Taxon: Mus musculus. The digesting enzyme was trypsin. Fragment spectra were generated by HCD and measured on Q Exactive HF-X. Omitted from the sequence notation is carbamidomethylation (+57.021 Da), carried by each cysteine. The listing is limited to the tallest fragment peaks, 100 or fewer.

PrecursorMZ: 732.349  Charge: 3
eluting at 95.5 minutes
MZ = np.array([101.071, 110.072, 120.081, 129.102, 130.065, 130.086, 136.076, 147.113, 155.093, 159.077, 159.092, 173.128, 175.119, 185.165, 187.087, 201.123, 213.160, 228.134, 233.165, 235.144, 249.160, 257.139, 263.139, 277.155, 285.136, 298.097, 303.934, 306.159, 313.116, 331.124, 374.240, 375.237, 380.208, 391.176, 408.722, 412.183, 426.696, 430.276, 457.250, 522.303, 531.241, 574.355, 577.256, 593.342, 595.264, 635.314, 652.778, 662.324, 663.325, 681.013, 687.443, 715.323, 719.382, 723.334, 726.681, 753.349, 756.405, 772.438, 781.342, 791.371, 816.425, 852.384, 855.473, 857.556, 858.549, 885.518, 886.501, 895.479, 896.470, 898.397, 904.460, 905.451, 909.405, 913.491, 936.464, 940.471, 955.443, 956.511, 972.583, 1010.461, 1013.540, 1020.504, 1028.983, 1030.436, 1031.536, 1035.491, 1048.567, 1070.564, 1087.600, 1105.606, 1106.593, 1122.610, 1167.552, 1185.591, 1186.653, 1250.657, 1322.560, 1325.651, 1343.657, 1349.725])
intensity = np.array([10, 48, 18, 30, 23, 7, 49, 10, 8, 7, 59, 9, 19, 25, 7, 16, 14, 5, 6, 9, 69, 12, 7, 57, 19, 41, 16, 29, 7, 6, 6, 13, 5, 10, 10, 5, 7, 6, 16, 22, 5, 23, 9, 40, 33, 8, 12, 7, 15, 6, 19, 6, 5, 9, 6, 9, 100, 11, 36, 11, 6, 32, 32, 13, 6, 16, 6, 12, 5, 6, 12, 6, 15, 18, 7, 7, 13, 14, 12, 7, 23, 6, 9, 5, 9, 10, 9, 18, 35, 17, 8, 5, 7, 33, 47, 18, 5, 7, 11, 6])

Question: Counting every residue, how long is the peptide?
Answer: 20 residues.

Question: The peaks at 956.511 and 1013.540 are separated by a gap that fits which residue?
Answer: Difference 57.029, in line with glycine (G) (residue mass 57.021).

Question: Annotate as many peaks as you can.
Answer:
110.072 imm(H)
120.081 imm(F)
136.076 imm(Y)
159.077 internal-GT
159.092 imm(W)
173.128 internal-SL-CO
175.119 y1
201.123 internal-SL
235.144 internal-VY-CO
263.139 internal-VY
298.097 b2
331.124 internal-GTN(deam)G
375.237 y3
391.176 b6²⁺
426.696 b7²⁺
522.303 y4
577.256 b5-H2O
593.342 y5
595.264 b5
635.314 y12-NH3²⁺
663.325 y13-H2O²⁺
726.681 precursor-NH3³⁺
753.349 a6
756.405 y6
781.342 b6
852.384 b7
855.473 y7
909.405 b8
940.471 y18-H2O²⁺
956.511 y8
1010.461 b9
1013.540 y9
1070.564 y10
1185.591 y11
1322.560 b13-H2O
1325.651 y13-H2O
1343.657 y13

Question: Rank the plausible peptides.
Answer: {"HCPSLWAGTN(deam)GGTVYAFSLR": "very strong, 99%"}

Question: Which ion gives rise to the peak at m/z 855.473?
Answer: m/z 855.473 = y7; the last 7 residues (VYAFSLR), charge 1+.

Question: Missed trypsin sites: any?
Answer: No missed cleavages.

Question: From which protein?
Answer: LLGL scribble cell polarity complex component 2 (Llgl2, Q3TJ91), residues 731 to 750.

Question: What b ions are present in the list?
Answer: b2, b5, b6, b7, b8 and b9.